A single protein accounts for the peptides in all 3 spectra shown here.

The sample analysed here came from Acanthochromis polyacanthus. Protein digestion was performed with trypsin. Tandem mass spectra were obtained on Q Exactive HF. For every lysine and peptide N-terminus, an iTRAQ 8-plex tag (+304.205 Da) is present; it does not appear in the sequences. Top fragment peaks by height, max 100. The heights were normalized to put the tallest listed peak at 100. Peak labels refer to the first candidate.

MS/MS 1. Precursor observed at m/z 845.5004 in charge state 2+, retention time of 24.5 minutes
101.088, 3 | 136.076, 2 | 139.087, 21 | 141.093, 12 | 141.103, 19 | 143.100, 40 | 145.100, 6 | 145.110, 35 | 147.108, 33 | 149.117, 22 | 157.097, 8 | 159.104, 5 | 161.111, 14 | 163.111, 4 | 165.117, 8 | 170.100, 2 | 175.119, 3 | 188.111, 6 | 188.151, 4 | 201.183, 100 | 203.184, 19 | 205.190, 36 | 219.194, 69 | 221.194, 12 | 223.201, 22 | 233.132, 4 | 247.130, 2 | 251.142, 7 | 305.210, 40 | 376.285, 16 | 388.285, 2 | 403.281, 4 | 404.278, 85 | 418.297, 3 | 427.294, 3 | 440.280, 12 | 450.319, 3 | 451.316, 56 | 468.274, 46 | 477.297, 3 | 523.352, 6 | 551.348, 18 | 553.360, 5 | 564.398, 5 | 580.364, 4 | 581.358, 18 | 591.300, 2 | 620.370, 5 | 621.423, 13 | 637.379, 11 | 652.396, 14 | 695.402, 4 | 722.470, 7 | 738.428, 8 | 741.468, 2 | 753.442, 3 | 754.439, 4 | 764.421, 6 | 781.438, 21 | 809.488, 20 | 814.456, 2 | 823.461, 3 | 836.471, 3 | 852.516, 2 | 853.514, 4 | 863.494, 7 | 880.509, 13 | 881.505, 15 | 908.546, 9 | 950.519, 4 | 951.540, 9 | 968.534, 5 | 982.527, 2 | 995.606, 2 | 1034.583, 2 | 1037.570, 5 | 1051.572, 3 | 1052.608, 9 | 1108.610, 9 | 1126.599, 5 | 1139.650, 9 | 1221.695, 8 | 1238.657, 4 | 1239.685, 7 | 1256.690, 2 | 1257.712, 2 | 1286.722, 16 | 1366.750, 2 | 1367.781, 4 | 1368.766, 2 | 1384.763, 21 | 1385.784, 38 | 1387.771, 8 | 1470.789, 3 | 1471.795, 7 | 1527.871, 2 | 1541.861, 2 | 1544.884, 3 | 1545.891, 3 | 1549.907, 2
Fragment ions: y1 +K 451.316, y2 +L 564.398, y3 +G 621.423, y4 +T 722.470, y7 +SVS 995.606, y8 +G 1052.608, y9 +S 1139.650, y10 +F 1286.722, b1 +V 404.278, b2 +F 551.348, b4 +SG 695.402, b6 +SV 881.505, b7 +S 968.534, b9 +TG 1126.599, b10 +L 1239.685, b3-H2O 620.370, b5-H2O 764.421, b6-H2O 863.494, b7-H2O 950.519, b8-H2O 1051.572, a1 376.285, a2 523.352, cleaved tag 305.210
Suggested sequence: VFSGSVSTGLK (very high)
Probably mixed in: YLAEVATGEK (2+), giving b2 581.358, y3 637.379, b3 652.396, y4 738.428, b4 781.438, b5 880.509, b6 951.540, y7 1037.570, y8 1108.610, y9 1221.695, b9 1238.657

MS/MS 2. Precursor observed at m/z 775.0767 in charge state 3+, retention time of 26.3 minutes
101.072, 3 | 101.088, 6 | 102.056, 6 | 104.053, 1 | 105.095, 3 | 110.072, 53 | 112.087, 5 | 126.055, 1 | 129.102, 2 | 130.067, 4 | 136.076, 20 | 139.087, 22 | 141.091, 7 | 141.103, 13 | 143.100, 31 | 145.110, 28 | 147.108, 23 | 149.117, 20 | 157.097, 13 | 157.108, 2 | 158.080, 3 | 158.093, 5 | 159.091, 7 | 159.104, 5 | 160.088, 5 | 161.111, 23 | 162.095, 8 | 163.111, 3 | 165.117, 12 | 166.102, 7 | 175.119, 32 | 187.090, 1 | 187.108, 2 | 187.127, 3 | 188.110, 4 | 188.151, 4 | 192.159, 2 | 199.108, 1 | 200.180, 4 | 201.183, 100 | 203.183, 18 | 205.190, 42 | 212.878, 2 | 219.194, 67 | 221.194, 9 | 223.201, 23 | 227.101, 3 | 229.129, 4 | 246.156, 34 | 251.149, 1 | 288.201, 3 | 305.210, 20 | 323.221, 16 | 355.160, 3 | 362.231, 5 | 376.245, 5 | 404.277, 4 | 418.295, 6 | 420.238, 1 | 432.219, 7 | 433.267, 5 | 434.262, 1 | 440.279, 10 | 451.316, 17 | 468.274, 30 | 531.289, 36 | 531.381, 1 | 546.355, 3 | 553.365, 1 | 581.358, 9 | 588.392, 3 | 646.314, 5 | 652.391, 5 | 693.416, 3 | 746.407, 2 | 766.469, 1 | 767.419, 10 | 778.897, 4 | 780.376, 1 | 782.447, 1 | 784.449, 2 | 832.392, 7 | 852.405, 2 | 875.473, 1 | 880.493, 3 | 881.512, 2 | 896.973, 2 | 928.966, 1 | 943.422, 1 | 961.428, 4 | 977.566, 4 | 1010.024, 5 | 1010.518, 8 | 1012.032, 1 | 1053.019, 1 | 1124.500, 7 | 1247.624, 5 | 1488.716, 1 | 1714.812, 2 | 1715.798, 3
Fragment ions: y1 +R 175.119, y2 +A 246.156, y4 +GE 432.219, y5 +V 531.289, y6 +D 646.314, y7 +W 832.392, y8 +E 961.428, y9 +Y 1124.500, y10²⁺ +K 778.897, b1 +Y 468.274, b2 +L 581.358, b3 +A 652.391, b4 +D 767.419, b7²⁺ +KYE 746.407, b9²⁺ +WD 896.973, y1-H2O 157.108, y1-NH3 158.093, y2-NH3 229.129, y8-H2O 943.422, a1 440.279, a2 553.365, imm(E) 102.056, imm(R-NH3) 112.087, imm(Y) 136.076, imm(W) 159.091, cleaved tag 305.210
Suggested sequence: YLADKYEWDVGEAR (very high)

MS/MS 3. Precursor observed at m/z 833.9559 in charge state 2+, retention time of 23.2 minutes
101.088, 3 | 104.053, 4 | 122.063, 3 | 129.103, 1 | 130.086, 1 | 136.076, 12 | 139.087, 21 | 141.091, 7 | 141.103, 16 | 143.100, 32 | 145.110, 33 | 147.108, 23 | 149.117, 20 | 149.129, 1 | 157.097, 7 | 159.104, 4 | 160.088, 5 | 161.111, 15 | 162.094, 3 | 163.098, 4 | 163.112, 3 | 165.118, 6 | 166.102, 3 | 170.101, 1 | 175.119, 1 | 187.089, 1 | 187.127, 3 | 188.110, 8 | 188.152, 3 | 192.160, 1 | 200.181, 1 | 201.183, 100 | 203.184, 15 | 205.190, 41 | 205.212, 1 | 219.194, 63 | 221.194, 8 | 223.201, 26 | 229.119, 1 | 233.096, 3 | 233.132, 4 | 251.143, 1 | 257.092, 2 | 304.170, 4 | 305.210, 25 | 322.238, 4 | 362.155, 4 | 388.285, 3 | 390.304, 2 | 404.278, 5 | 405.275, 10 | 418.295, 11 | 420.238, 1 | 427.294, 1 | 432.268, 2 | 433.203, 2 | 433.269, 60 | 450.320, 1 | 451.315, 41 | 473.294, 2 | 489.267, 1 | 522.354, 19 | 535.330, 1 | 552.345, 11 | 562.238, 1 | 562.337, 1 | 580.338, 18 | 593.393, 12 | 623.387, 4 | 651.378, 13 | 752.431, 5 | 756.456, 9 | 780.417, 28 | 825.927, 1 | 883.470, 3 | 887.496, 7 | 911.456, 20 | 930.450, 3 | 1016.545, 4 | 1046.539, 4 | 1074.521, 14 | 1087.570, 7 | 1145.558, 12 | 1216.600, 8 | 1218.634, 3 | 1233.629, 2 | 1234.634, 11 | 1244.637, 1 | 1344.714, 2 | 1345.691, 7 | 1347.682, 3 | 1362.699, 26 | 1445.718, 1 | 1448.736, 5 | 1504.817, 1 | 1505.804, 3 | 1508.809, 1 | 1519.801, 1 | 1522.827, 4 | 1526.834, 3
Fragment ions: y1 +K 451.315, y2 +A 522.354, y3 +A 593.393, y4 +Y 756.456, y5 +M 887.496, y6 +E 1016.545, y7 +A 1087.570, y8 +F 1234.634, b1 +Q 433.269, b2 +F 580.338, b3 +A 651.378, b4 +E 780.417, b5 +M 911.456, b6 +Y 1074.521, b7 +A 1145.558, b8 +A 1216.600, b2-H2O 562.337, a1 405.275, a2 552.345, a3 623.387, imm(M) 104.053, imm(Y) 136.076, cleaved tag 305.210
Suggested sequence: QFAEMYAAK (very high)

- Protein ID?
  Eukaryotic translation elongation factor 2 (A0A3Q1G5K9).

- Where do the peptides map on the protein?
  QFAEMYAAK (227-235), VFSGSVSTGLK (416-426), YLADKYEWDVGEAR (634-647).

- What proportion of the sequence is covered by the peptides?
  Covered: 34 of 858 residues = 4%.